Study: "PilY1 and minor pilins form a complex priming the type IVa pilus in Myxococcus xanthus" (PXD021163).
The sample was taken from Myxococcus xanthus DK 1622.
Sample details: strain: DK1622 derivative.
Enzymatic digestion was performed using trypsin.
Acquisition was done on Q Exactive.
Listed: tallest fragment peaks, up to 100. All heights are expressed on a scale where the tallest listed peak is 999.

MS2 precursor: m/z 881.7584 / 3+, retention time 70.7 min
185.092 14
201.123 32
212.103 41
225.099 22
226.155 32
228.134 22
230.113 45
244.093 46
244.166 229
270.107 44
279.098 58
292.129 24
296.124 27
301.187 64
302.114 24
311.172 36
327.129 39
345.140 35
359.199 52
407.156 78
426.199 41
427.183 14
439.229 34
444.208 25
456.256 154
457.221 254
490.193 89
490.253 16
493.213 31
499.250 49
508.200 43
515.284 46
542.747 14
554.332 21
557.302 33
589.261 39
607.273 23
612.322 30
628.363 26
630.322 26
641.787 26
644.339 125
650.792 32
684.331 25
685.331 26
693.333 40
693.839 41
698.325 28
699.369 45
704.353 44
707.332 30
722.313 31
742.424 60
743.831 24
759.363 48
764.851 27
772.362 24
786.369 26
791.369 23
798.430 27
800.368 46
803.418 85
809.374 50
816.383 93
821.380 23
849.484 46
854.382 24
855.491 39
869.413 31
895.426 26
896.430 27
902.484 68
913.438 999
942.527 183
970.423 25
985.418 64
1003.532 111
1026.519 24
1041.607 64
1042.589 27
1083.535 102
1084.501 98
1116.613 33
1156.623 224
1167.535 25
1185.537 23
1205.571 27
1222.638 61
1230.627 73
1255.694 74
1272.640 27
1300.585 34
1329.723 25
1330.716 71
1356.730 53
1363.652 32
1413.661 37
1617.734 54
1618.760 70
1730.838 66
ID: LGTGTFAPHGC[Carbamidomethyl]GSGLFGIPGDSTPPSR
Match confidence: 90%
Competing matches: n/a
PTMs: carbamidomethylation on C11
Molecular formula: C115H175N33O37S
Precursor error: -0.5 ppm
Explained intensity: 47%
Species: Myxococcus xanthus
Precursor neutral mass: 2642.253 Da
Residues whose order the peaks leave open: L1-T3, G4-G14, P25-R27
Assignments: {"int(PS)": 185.092, "a(3)": 244.166, "int(PGD)": 270.107, "b(4)-H2O": 311.172, "y(3)": 359.199, "y(4)-NH3": 439.229, "y(4)": 456.256, "y(9)^2+": 457.221, "y(5)": 557.302, "b(7)-H2O": 630.322, "b(14)-H2O^2+": 641.787, "y(6)": 644.339, "b(14)^2+": 650.792, "b(15)-H2O^2+": 698.325, "b(15)^2+": 707.332, "y(7)": 759.363, "y(24)^3+": 791.369, "b(17)-H2O^2+": 800.368, "b(17)^2+": 809.374, "y(8)": 816.383, "y(9)-H2O": 895.426, "y(9)-H2O isotope": 896.430, "y(9)": 913.438, "y(10)": 1026.519, "y(11)": 1083.535, "y(12)": 1230.627, "b(14)": 1300.585, "b(15)": 1413.661, "b(17)": 1617.734, "b(18)": 1730.838}